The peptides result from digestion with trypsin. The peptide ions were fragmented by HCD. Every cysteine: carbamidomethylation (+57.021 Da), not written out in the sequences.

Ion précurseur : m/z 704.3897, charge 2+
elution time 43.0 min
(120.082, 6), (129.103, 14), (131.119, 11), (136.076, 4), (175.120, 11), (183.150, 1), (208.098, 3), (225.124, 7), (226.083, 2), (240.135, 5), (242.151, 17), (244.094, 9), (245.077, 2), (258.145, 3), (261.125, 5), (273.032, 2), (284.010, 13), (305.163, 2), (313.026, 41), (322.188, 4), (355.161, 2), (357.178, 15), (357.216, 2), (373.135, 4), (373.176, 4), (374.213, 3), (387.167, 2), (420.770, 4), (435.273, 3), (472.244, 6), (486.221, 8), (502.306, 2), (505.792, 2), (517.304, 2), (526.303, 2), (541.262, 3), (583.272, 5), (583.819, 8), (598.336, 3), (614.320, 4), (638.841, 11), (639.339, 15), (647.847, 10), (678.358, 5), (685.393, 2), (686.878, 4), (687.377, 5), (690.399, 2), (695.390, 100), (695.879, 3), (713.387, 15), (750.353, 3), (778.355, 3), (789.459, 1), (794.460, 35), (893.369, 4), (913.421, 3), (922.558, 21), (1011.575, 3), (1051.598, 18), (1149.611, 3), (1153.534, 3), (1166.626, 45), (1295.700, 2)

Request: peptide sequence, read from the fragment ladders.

With a charge of 2+, the precursor at m/z 704.3897 amounts to 1406.765 Da as a neutral molecule.

From the C-terminus, the y series, with water plus one proton (19.018) as its origin:
y1 175.120: +156.102 = R
y2 322.188: +147.068 = F
y3 435.273: +113.085 = L/I
y4 598.336: +163.063 = Y
y5 695.390: +97.054 = P
y6 794.460: +99.070 = V
y7 922.558: +128.098 = K
y8 1051.598: +129.040 = a gap consistent with E
y9 1166.626: +115.028 = D
Step from the final y ion to the whole peptide (MH+): 241.15 = possibly L/I + Q

b ions in order from the N-terminus, measured from a proton (1.007):
b2 242.151: +241.144 = possibly L/I + Q
b3 357.178: +115.027 = D
b4 486.221: +129.043 = a gap consistent with E
b5 614.320: +128.099 = K
b6 713.387: +99.067 = V

What the steps support is [gap 241.144]D[gap 129.043]KVPYLFR; they leave the rest open. Any L could be I.

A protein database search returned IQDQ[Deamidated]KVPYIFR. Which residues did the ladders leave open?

241.144 = IQ (calculated 241.143)
129.043 = Q[Deamidated] (calculated 129.043)
Peptide mass: 1406.756 Da (calculated).

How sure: secure
Peaks accounted for:
F immonium 120.08
Y immonium 136.08
y1 175.12
b2-NH3 225.12
b2 242.15
int(QD) 244.09
int(DQ[Deamidated]) 245.08
int(Q[Deamidated]K) 258.15
int(PY) 261.13
y2-NH3 305.16
y2 322.19
b3 357.18
int(Q[Deamidated]KV) 357.22
int(QDQ[Deamidated]) 373.14
int(DQ[Deamidated]K) 373.18
y3 435.27
int(DQ[Deamidated]KV) 472.24
b4 486.22
y8^2+ 526.30
y9^2+ 583.82
y4 598.34
b5 614.32
y10-H2O^2+ 638.84
y10-NH3^2+ 639.34
y10^2+ 647.85
y5-NH3 678.36
a6 685.39
y5 695.39
p-NH3^2+ 695.88
b6 713.39
y6 794.46
y7 922.56
y8 1051.60
y9-NH3 1149.61
y9 1166.63